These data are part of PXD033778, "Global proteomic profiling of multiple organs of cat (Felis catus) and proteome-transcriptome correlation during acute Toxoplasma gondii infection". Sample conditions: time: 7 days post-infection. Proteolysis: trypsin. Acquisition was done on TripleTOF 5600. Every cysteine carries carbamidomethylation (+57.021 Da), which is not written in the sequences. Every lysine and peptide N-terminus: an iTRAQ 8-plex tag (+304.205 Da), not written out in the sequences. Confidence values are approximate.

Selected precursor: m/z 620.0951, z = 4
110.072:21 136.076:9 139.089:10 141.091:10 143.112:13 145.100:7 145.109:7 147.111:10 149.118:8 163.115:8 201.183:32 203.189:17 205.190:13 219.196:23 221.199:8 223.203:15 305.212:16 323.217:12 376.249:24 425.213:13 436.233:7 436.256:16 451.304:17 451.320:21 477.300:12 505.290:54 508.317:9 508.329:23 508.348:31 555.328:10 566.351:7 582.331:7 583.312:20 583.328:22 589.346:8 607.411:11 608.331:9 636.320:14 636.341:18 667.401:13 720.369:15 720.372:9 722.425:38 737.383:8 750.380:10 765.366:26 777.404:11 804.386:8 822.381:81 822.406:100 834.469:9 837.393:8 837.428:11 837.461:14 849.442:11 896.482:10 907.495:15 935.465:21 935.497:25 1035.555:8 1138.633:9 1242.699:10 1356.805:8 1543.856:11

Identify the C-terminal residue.
Lysine, symbol K.

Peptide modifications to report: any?
No.

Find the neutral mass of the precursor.
Neutral mass = 4 × (m/z − 1.00728) = 2476.351 Da.

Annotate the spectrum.
whole tag 305.212
b(1) 376.249
y(1) 451.320
a(2) 477.300
b(2) 505.290
y(2) 508.348
y(3) 607.411
a(3) 608.331
b(3) 636.341
y(4) 722.425
a(4) 737.383
b(4) 765.366
b(5)-H2O 804.386
b(5) 822.406
y(5) 837.461
a(6) 907.495
b(6) 935.497
y(7) 1356.805

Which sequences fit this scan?
AEMEGLVSSKDDVGK
Estimated confidence: 99%
Could also be: none in contention

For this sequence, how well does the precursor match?
By calculation the m/z is 620.0976, which means an error of -4.0 ppm.

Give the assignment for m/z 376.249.
Ion: b(1). m/z: 376.249. Corresponds to the first residue (A), charge 1+.